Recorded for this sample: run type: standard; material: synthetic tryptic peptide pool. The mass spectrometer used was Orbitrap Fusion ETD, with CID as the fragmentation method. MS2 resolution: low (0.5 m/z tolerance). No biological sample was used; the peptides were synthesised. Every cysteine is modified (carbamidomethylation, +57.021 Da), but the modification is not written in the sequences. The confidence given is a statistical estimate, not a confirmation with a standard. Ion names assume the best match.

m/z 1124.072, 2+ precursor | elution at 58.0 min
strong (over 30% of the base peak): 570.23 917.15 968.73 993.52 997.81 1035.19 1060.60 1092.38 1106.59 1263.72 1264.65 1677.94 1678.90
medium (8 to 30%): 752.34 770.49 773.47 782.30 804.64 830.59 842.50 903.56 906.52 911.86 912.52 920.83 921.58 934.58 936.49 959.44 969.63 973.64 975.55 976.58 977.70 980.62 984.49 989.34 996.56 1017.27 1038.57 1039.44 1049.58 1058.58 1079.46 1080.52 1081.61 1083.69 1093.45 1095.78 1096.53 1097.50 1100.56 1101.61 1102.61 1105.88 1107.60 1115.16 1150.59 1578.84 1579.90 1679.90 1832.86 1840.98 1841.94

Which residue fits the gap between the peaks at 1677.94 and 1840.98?
With a residue mass of 163.06, tyrosine (Y) matches the gap of 163.04.

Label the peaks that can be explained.
570.23 y4; 782.30 y6; 984.49 y8; 1097.50 y9; 1832.86 y16; 917.15 y16^2; 973.64 y17^2; 1017.27 y18^2; 980.62 b9; 1150.59 b11; 1263.72 b12; 1578.84 b15; 1677.94 b16; 1840.98 b17; 977.70 b18^2; 1035.19 b19^2; 1079.46 y9-H2O; 1080.52 y9-NH3; 1115.16 precursor-H2O^2; 1264.65 b12 13C; 1579.90 b15 13C; 1678.90 b16 13C; 1841.94 b17 13C

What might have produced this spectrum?
ITSLPAM(ox)HLGLLSDLVYLDC, 0.99

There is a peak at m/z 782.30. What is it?
Identity of m/z 782.30: y6 - the last 6 residues (LVYLDC), charge 1+.